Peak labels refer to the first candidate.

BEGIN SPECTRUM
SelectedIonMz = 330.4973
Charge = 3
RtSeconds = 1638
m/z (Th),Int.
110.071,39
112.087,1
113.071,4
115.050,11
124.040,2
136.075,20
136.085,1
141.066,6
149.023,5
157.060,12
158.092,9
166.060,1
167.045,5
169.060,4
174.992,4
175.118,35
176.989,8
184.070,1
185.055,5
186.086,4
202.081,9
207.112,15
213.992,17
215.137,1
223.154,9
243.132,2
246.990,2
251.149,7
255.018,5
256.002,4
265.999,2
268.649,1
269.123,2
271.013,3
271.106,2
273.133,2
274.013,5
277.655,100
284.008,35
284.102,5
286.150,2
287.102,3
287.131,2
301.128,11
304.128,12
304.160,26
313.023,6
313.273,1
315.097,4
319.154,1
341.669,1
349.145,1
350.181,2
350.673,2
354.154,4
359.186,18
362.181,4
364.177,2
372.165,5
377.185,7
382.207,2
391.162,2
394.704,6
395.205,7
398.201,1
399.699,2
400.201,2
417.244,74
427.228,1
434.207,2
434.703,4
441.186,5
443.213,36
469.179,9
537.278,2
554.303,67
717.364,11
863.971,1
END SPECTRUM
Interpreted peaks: y4++ 277.655; y3 417.244; y4 554.303; immonium H 110.071; y7-NH3++ 443.213; y1 175.118; y2 304.160; immonium Y 136.075; y5++ 359.186; y5 717.364; internal YH 301.128; b2 202.081; y1-NH3 158.092; internal HI-CO 223.154; internal HI 251.149; y6++ 394.704; b2-NH3 185.055; internal AYH 372.165; internal NA 186.086; y2-NH3 287.131; y4-NH3 537.278; y2-H2O 286.150; y5-NH3++ 350.673; internal YH-CO 273.133; y5-H2O++ 350.181; internal IE 243.132; internal IE-CO 215.137; immonium R-NH3 112.087; y4-H2O++ 268.649; b2-H2O 184.070
Peptide call: SNAYHIER
Reliability: confident, 99%
Elemental formula: C42H64N14O14
Theoretical neutral mass: 988.4726 Da
Precursor mass error: -2.6 ppm
Matched intensity: 68%
Bond coverage: 6 of 7
From protein: Beta-crystallin A3 (CRYBA1, P05813)
Position in protein: 102-109
Neutral mass: 988.470 Da
Residues whose order the peaks leave open: S1-N2

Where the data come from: Sample species: Homo sapiens. Fragmentation | HCD.